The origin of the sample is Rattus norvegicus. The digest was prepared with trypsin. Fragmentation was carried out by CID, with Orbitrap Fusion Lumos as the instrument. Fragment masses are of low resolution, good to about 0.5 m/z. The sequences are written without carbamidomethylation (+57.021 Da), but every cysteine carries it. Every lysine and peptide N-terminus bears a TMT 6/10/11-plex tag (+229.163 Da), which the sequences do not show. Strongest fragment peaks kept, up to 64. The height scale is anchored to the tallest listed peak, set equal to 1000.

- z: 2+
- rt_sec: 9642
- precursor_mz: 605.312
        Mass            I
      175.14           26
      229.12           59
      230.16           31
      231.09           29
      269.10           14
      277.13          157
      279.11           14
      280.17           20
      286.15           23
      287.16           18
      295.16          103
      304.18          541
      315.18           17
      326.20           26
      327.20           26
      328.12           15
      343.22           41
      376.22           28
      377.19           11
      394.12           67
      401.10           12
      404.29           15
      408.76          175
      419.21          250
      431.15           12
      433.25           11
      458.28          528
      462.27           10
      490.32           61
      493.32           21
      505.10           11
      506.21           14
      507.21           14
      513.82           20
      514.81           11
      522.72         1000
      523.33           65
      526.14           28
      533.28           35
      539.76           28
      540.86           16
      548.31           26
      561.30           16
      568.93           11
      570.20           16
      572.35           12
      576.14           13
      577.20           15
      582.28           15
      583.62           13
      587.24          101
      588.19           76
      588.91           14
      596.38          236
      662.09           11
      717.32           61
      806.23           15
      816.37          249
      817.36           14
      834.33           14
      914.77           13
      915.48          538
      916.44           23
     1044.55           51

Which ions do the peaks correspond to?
[(915.48, "b7"), (816.37, "b6"), (596.38, "parent-H2O^2"), (277.13, "y2-H2O"), (295.16, "y2"), (394.12, "y3"), (717.32, "b5"), (1044.55, "b8"), (916.44, "b7 13C"), (493.32, "y4"), (817.36, "b6 13C")]

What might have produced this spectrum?
SSPSEVVEF
Confidence: confident

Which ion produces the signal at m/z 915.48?
That peak, m/z 915.48, is b7: the first 7 residues (SSPSEVV), charge 1+.

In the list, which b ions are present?
b5, b6, b7 and b8.

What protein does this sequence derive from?
Fibronectin type III domain containing 3a (Fndc3a, A0A8I6AXU9), residues 569 to 577.

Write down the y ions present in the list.
y2, y3 and y4.